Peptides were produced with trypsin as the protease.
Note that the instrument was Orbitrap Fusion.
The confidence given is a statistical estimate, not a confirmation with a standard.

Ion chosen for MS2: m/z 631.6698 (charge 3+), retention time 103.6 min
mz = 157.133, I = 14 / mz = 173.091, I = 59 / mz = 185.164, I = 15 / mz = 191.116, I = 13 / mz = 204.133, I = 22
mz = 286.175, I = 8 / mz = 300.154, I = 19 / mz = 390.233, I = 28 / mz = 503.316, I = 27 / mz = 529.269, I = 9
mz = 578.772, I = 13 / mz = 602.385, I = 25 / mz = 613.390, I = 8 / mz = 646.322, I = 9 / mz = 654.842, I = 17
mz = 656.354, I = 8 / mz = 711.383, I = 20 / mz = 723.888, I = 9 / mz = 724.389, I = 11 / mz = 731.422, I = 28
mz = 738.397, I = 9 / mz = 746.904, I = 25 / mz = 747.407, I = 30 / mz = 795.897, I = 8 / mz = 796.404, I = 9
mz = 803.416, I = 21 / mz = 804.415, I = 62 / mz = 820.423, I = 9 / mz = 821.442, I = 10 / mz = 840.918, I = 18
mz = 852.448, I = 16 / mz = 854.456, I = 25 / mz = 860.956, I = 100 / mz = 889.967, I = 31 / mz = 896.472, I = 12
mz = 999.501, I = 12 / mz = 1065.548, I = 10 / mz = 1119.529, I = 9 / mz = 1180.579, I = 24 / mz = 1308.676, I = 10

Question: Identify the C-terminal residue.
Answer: Lysine (K)

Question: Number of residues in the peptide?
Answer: Peptide length = 18 residues.

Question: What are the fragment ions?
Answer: 173.091 b2 | 204.133 y2 | 286.175 b3 | 300.154 int. ALD | 390.233 y4 | 503.316 y5 | 602.385 y6 | 654.842 y12^2+ | 711.383 y13^2+ | 731.422 y7 | 746.904 y14^2+ | 747.407 y14^2+ 13C | 795.897 b15^2+ | 796.404 b15^2+ 13C | 804.415 y15^2+ | 852.448 y16-NH3^2+ | 860.956 y16^2+ | 896.472 y17^2+ | 999.501 b10 | 1065.548 y10 | 1180.579 y11 | 1308.676 y12

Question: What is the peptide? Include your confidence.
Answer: TALDALKDNGYEVISVGK
Confidence: high, 99%

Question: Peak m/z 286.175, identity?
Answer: At m/z 286.175: b3, corresponding to the first 3 residues (TAL), charge 1+.

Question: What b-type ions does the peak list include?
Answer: b2, b3, b10 and b15.

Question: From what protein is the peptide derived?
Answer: Phosphopentomutase (deoB, A0ABV1DDU2, Enterocloster hominis), residues 225 to 242.

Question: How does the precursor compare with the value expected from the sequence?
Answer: Compared with the calculated m/z (631.6703), the error amounts to -0.8 ppm.